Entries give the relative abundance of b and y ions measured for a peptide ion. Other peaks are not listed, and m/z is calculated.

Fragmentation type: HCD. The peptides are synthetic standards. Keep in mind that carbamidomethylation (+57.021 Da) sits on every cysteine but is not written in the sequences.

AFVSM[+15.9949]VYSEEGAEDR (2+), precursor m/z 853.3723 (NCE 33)
175.119 [22] "y1"
219.113 [44] "b2"
290.146 [10] "y2"
318.181 [6] "b3"
405.213 [6] "b4"
419.188 [5] "y3"
490.226 [3] "y4"
547.247 [21] "y5"
552.249 [6] "b5"
651.317 [5] "b6"
676.290 [14] "y6"
805.332 [13] "y7"
892.364 [50] "y8"
1055.428 [100] "y9"
1154.496 [46] "y10"
1301.531 [6] "y11"
1388.563 [23] "y12"
1487.632 [3] "y13"

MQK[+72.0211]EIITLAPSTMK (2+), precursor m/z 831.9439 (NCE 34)
147.113 [65] "y1"
260.106 [29] "b2"
278.153 [12] "y2"
379.201 [11] "y3"
460.222 [34] "b3"
466.233 [9] "y4"
563.286 [100] "y5"
589.265 [22] "b4"
634.323 [39] "y6"
747.407 [16] "y7"
815.433 [15] "b6"
1284.687 [29] "b11"

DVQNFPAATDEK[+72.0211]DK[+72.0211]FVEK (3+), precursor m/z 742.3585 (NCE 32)
147.113 [100] "y1"
215.103 [63] "b2"
276.155 [63] "y2"
375.224 [71] "y3"
457.204 [68] "b4"
519.279 [31] "y7^2"
522.292 [49] "y4"
583.801 [15] "y8^2"
604.273 [81] "b5"
691.838 [24] "y10^2"
701.325 [15] "b6"
722.408 [42] "y5"
811.401 [15] "y13^2"
837.435 [80] "y6"
843.400 [17] "b8"
925.926 [7] "b15^2"
1005.986 [5] "y16^2"
1037.551 [47] "y7"
1166.594 [30] "y8"
1281.621 [16] "y9"
1382.669 [33] "y10"
1388.633 [6] "b12"
1453.706 [25] "y11"
1703.776 [5] "b14"

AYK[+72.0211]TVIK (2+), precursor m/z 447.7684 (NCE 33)
147.113 [42] "y1"
235.108 [10] "b2"
260.197 [32] "y2"
330.718 [2] "y5^2"
359.265 [14] "y3"
412.250 [13] "y6^2"
435.224 [12] "b3"
460.313 [38] "y4"
536.271 [4] "b4"
660.429 [100] "y5"
823.492 [23] "y6"

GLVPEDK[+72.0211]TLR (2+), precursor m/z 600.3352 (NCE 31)
171.113 [34] "b2"
175.119 [15] "y1"
270.181 [8] "b3"
288.203 [5] "y2"
389.251 [3] "y3"
456.737 [5] "b8^2"
465.748 [100] "y7^2"
515.282 [7] "y8^2"
589.367 [9] "y4"
704.394 [15] "y5"
811.420 [1] "b7"
833.436 [12] "y6"
912.467 [4] "b8"
930.489 [86] "y7"
1029.557 [3] "y8"

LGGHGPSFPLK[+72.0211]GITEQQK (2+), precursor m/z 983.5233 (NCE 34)
147.113 [17] "y1"
171.113 [5] "b2"
275.171 [26] "y2"
365.193 [66] "b4"
403.230 [19] "y3"
422.215 [81] "b5"
519.267 [5] "b6"
532.273 [26] "y4"
582.314 [7] "b11^2"
606.299 [20] "b7"
607.343 [4] "y10^2"
610.825 [9] "b12^2"
633.320 [61] "y5"
667.367 [3] "b13^2"
680.877 [3] "y11^2"
717.891 [5] "b14^2"
746.404 [14] "y6"
753.368 [65] "b8"
782.412 [5] "b15^2"
803.426 [82] "y7"
850.421 [5] "b9"
869.960 [10] "y15^2"
910.471 [3] "b17^2"
926.981 [4] "y17^2"
963.505 [23] "b10"
1003.542 [37] "y8"
1116.626 [10] "y9"
1163.621 [29] "b11"
1213.679 [100] "y10"
1220.642 [29] "b12"
1333.726 [27] "b13"
1360.747 [16] "y11"
1434.774 [5] "b14"
1447.779 [8] "y12"
1544.832 [27] "y13"
1563.817 [10] "b15"
1601.853 [26] "y14"
1691.875 [6] "b16"

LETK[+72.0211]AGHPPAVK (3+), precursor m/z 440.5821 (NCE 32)
147.113 [100] "y1"
243.134 [51] "b2"
246.181 [13] "y2"
256.166 [19] "y5^2"
317.218 [5] "y3"
324.695 [3] "y6^2"
344.182 [2] "b3"
388.724 [5] "y8^2"
405.211 [1] "b7^2"
414.271 [23] "y4"
488.782 [20] "y9^2"
511.324 [86] "y5"
537.783 [4] "b10^2"
539.306 [65] "y10^2"
544.298 [7] "b4"
587.317 [3] "b11^2"
603.828 [13] "y11^2"
615.335 [1] "b5"
648.383 [10] "y6"
705.404 [20] "y7"
776.441 [41] "y8"
809.415 [5] "b7"
976.557 [4] "y9"
1074.558 [2] "b10"

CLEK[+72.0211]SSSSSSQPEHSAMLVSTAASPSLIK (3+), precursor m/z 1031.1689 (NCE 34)
147.113 [18] "y1"
260.197 [12] "y2"
373.281 [10] "y3"
460.313 [9] "y4"
557.366 [100] "y5"
644.398 [40] "y6"
715.435 [25] "y7"
786.472 [22] "y8"
806.940 [10] "y16^2"
887.520 [27] "y9"
919.988 [9] "y18^2"
974.552 [91] "y10"
1073.620 [33] "y11"
1114.565 [16] "y22^2"
1186.704 [23] "y12"
1201.597 [25] "y24^2"
1245.113 [37] "y25^2"
1317.745 [16] "y13"
1345.171 [14] "y26^2"
1388.782 [22] "y14"
1475.814 [53] "y15"
1838.968 [16] "y18"